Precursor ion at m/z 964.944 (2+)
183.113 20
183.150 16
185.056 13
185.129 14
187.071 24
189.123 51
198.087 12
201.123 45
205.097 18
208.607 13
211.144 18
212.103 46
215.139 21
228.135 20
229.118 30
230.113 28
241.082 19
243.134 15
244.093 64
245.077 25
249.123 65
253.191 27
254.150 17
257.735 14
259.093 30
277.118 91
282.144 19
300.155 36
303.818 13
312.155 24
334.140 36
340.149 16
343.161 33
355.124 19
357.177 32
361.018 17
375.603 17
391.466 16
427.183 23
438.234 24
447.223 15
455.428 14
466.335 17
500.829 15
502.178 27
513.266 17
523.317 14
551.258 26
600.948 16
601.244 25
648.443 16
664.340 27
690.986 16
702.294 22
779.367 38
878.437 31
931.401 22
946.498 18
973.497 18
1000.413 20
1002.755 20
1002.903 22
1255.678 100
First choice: AGDEEVTQTSLEGFFEGL
Confidence in the match: 90%
Also possible: none close
Chemical formula: C84H125N19O33 | Calculated monoisotopic mass: 1927.8687 Da | Matched intensity: 18% | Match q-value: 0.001 | Protein: NAD(P)-binding domain-containing protein (CT1076, Q8KDH4) | Location: 216-233 | Organism: Chlorobaculum tepidum | Residues whose order the peaks leave open: A1-D3, Q8-T9, S10-E16, G17-L18
What each peak is: y2 189.123 | b3 244.093 | y3-H2O 300.155 | b4-H2O 355.124 | y4-H2O 447.223 | b5 502.178 | b6 601.244 | b7 702.294 | b9 931.401 | b10-H2O 1000.413

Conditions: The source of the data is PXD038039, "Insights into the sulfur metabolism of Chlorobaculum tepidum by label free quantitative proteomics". Organism of origin: Chlorobaculum tepidum TLS. Conditions of this sample: material: whole cell lysate; time: 40 hours post incubation. For digestion, trypsin was used. Dissociation method: HCD.